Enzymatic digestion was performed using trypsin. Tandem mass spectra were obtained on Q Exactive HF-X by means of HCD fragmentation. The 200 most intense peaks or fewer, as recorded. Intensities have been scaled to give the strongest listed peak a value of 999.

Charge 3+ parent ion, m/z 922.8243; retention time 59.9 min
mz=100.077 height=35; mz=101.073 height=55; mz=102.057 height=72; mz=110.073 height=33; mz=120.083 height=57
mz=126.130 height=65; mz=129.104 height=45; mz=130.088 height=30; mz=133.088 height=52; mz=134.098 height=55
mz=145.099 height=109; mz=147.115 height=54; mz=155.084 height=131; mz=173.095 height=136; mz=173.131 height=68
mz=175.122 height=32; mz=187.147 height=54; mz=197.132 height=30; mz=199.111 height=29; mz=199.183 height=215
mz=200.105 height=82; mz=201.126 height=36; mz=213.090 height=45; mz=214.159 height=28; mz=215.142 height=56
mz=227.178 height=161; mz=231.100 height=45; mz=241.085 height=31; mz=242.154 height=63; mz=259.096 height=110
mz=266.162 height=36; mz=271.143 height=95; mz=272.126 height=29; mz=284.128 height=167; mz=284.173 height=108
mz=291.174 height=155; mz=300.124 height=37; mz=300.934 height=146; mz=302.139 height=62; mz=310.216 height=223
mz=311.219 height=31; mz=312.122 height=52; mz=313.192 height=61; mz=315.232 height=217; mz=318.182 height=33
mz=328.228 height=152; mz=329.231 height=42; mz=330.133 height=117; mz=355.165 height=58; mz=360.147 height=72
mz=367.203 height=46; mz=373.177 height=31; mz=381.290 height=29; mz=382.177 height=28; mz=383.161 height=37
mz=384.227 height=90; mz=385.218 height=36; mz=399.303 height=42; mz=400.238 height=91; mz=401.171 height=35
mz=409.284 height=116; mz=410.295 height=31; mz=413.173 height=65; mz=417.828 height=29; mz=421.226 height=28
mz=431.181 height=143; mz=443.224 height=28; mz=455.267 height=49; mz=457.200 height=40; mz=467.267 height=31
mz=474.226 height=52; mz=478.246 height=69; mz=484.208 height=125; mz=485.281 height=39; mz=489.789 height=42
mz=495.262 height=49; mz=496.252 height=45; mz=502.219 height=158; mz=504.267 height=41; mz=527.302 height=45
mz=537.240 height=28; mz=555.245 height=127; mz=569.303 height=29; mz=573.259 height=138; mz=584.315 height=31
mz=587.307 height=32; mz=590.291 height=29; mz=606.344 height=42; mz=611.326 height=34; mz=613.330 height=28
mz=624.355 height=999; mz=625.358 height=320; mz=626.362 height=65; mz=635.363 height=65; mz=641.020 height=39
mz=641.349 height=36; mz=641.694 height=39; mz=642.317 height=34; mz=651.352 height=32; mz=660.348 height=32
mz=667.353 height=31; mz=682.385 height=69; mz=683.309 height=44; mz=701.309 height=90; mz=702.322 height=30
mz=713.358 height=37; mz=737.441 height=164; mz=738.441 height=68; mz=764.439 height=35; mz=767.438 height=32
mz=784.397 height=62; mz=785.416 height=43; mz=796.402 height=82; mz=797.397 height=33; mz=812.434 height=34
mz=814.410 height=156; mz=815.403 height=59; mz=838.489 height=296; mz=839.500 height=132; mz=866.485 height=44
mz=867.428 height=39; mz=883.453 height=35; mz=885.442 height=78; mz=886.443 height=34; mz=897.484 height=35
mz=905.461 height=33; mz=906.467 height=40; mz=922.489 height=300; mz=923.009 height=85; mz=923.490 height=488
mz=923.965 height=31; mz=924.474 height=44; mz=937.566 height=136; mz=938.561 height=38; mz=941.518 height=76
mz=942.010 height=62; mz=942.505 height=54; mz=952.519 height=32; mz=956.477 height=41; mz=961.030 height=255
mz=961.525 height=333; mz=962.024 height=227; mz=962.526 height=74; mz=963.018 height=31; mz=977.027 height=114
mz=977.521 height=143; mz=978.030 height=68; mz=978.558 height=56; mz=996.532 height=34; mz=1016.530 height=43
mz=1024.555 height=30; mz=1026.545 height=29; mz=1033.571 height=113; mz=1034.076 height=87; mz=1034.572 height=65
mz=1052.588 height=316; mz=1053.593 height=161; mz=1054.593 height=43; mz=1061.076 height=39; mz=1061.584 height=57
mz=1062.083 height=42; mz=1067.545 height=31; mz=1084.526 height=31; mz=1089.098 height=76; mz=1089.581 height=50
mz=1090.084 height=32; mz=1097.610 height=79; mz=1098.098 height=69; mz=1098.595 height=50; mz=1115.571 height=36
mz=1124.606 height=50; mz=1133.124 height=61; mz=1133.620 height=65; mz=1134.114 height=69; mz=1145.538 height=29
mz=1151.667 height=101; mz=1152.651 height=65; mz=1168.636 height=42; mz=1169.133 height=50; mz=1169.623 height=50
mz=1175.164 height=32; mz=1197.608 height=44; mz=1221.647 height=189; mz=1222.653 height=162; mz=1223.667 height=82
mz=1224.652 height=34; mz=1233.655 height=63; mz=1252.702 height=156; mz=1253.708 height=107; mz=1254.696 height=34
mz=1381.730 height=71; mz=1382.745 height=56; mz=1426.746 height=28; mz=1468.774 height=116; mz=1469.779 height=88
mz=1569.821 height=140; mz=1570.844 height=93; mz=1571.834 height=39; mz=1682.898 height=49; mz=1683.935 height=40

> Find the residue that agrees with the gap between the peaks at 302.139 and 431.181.
The gap equals 129.042 and corresponds to glutamate (E), which has a residue mass of 129.043.

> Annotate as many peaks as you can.
| m/z | ion |
|---|---|
| 147.115 | y(1) +K |
| 284.173 | y(2) +H |
| 527.302 | y(5) +GSV |
| 624.355 | y(6) +P |
| 737.441 | y(7) +L |
| 838.489 | y(8) +T |
| 937.566 | y(9) +V |
| 1052.588 | y(10) +D |
| 1151.667 | y(11) +V |
| 1252.702 | y(12) +T |
| 1381.730 | y(13) +E |
| 1468.774 | y(14) +S |
| 1569.821 | y(15) +T |
| 785.416 | y(15)^2+ |
| 1682.898 | y(16) +L |
| 941.518 | y(18)^2+ +AQ |
| 977.027 | y(19)^2+ +A |
| 1033.571 | y(20)^2+ +L |
| 1097.610 | y(21)^2+ +Q |
| 1133.124 | y(22)^2+ +A |
| 1168.636 | y(23)^2+ +A |
| 173.095 | b(2) +AT |
| 302.139 | b(3) +E |
| 431.181 | b(4) +E |
| 502.219 | b(5) +A |
| 573.259 | b(6) +A |
| 701.309 | b(7) +Q |
| 814.410 | b(8) +L |
| 885.442 | b(9) +A |
| 956.477 | b(10) +A |
| 1084.526 | b(11) +Q |
| 1197.608 | b(12) +L |
| 129.104 | y(1)-H2O |
| 130.088 | y(1)-NH3 |
| 266.162 | y(2)-H2O |
| 606.344 | y(6)-H2O |
| 682.385 | y(13)-H2O^2+ |
| 897.484 | y(17)-NH3^2+ |
| 1024.555 | y(20)-H2O^2+ |
| 1089.098 | y(21)-NH3^2+ |
| 1124.606 | y(22)-NH3^2+ |
| 1224.652 | y(24)-NH3^2+ |
| 155.084 | b(2)-H2O |
| 284.128 | b(3)-H2O |
| 413.173 | b(4)-H2O |
| 484.208 | b(5)-H2O |
| 555.245 | b(6)-H2O |
| 683.309 | b(7)-H2O |
| 796.402 | b(8)-H2O |
| 867.428 | b(9)-H2O |
| 145.099 | a(2) |
| 474.226 | a(5) |
| 1169.623 | a(12) |
| 173.131 | internal TV-CO |
| 187.147 | internal LT-CO |
| 197.132 | internal LT-H2O |
| 200.105 | internal AQ |
| 201.126 | internal TV |
| 213.090 | internal TE-H2O |
| 214.159 | internal QL-CO |
| 215.142 | internal LT |
| 231.100 | internal TE |
| 241.085 | internal EE-H2O |
| 242.154 | internal QL |
| 259.096 | internal EE |
| 271.143 | internal AAQ |
| 272.126 | internal EAA |
| 312.122 | internal EEA-H2O |
| 313.192 | internal AQL |
| 330.133 | internal EEA |
| 384.227 | internal AAQL |
| 401.171 | internal EEAA |
| 478.246 | internal PGSVH |
| 101.073 | immonium Q |
| 102.057 | immonium E |
| 110.073 | immonium H |
| 625.358 | y(6) 13C |
| 626.362 | y(6) 13C2 |
| 738.441 | y(7) 13C |
| 839.500 | y(8) 13C |
| 886.443 | b(9) 13C |
| 938.561 | y(9) 13C |
| 977.521 | y(19)^2+ 13C |
| 978.030 | y(19)^2+ 13C2 |
| 1034.076 | y(20)^2+ 13C |
| 1034.572 | y(20)^2+ 13C2 |
| 1053.593 | y(10) 13C |
| 1054.593 | y(10) 13C2 |
| 1133.620 | y(22)^2+ 13C |
| 1134.114 | y(22)^2+ 13C2 |
| 1169.133 | y(23)^2+ 13C |
| 1253.708 | y(12) 13C |
| 1469.779 | y(14) 13C |

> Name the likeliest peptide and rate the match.
ATEEAAQLAAQLTSETVDVTLPGSVHK - confident